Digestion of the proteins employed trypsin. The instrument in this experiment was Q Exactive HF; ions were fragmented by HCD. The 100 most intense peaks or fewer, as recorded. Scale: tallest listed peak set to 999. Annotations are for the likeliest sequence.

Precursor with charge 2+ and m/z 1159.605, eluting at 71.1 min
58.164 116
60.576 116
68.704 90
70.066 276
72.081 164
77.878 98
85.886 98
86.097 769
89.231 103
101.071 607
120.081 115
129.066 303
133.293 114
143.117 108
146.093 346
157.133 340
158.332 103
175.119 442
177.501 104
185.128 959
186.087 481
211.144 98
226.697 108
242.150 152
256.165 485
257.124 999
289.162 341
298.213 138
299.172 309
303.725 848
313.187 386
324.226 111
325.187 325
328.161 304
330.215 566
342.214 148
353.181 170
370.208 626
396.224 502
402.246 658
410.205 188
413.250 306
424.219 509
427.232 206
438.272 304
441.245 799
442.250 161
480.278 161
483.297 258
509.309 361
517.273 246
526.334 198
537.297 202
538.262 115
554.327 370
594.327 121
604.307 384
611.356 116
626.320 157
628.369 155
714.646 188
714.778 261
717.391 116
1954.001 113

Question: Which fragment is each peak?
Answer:
- 175.119: y1
- 289.162: y2
- 402.246: y3
- 517.273: y4
- 604.307: y5
- 717.391: y6
- 185.128: b2
- 256.165: b3
- 313.187: b4
- 441.245: b5
- 554.327: b6
- 611.356: b7
- 424.219: b5-NH3
- 537.297: b6-NH3
- 594.327: b7-NH3
- 157.133: a2
- 413.250: a5
- 526.334: a6
- 242.150: LAG internal
- 257.124: AGQ internal
- 299.172: GQL internal
- 370.208: LAGQ internal
- 427.232: QLGQ internal
- 86.097: imm(L/I)
- 101.071: imm(Q)
- 442.250: b5 13C

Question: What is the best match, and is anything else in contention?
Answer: ALAGQLGQALGLSYEELSDLNR - 0.99

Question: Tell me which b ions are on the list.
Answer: b2, b3, b4, b5, b6 and b7.

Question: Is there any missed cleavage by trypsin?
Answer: None were missed.